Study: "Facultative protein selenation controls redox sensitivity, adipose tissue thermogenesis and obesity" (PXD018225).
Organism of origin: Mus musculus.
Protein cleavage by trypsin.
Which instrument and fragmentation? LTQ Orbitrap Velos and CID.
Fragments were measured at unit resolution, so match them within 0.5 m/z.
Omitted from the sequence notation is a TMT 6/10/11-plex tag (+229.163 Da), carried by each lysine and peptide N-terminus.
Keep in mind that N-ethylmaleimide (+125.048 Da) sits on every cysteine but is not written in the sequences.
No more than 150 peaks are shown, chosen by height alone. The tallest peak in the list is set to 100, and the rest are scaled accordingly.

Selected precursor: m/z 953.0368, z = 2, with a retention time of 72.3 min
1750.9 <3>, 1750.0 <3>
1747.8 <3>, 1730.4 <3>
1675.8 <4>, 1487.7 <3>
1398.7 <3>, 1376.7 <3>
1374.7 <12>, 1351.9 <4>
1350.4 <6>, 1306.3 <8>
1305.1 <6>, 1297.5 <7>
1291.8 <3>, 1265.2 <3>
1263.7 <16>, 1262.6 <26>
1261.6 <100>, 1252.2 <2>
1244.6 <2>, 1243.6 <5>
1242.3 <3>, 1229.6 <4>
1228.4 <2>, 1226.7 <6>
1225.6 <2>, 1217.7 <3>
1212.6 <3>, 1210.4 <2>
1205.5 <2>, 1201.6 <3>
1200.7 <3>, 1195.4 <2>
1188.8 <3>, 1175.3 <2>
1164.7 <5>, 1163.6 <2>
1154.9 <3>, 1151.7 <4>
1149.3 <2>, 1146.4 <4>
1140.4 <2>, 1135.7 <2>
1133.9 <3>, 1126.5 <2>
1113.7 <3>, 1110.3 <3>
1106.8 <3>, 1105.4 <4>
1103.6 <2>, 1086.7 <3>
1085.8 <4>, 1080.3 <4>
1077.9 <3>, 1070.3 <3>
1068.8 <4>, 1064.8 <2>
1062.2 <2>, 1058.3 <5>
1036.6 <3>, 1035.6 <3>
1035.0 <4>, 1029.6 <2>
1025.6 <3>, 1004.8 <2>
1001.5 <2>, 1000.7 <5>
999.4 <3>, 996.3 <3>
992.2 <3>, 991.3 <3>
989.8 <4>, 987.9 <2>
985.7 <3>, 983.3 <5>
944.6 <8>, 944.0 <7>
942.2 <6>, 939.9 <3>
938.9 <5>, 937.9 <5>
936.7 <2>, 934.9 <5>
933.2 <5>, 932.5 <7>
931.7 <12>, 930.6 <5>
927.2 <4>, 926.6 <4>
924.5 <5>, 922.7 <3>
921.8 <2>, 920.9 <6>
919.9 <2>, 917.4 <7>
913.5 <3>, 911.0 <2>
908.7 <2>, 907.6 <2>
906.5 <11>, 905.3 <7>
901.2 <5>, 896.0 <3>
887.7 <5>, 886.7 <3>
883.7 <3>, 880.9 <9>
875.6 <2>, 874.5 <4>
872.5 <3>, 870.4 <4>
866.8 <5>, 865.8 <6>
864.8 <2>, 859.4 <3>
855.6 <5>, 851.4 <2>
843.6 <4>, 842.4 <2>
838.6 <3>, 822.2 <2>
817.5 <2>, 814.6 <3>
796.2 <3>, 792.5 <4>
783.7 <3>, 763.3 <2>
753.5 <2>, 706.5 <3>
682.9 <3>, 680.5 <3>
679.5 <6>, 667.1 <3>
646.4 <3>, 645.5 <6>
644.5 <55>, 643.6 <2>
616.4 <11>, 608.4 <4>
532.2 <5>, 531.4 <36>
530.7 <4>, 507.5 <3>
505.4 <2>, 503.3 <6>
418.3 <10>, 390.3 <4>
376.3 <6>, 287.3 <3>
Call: GMLIPEENIATMK (99%)
Elemental formula: C78[13C]8H147N17[15N]2O24S2; Monoisotopic mass: 1904.0517 Da; Precursor mass error: +3.9 ppm; Share of listed intensity explained: 41%; Source protein: BTB/POZ domain-containing protein 9 (Btbd9, Q8C726); Species: Mus musculus; Measured neutral mass: 1904.059 Da; Residues whose order the peaks leave open: P5-E6
Annotated peaks:
b(1): 287.3
y(1): 376.3
a(2): 390.3
b(2): 418.3
a(3): 503.3
b(3): 531.4
b(3) isotope: 532.2
y(3): 608.4
a(4): 616.4
b(4): 644.5
b(4) isotope: 645.5
y(4): 679.5
y(4) isotope: 680.5
y(5): 792.5
b(6): 870.4
y(6): 906.5
y(6) isotope: 907.6
y(7): 1035.6
b(8): 1113.7
b(9): 1226.7
y(9): 1261.6
y(9) isotope: 1262.6
y(10): 1374.7
b(11): 1398.7